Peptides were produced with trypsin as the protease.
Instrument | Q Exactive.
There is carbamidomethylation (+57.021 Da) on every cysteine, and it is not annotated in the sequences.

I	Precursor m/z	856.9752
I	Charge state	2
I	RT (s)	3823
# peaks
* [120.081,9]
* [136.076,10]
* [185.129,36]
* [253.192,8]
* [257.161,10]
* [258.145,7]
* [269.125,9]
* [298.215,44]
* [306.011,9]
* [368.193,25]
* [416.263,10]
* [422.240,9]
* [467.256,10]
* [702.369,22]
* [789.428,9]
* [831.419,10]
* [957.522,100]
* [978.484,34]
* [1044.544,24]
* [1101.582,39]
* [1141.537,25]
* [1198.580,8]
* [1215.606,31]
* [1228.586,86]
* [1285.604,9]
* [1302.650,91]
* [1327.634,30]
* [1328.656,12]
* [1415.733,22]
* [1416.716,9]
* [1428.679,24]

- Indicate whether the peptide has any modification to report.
  None to report.

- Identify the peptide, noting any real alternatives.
  LAILSNGSPAMLEAAVR
Chance of being right: 99%

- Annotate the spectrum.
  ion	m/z
y9	957.522
y13	1302.650
b3	298.215
y11	1101.582
b2	185.129
y12	1215.606
y10	1044.544
y14	1415.733
y4	416.263
y2-NH3	257.161
y7	789.428
y12-NH3	1198.580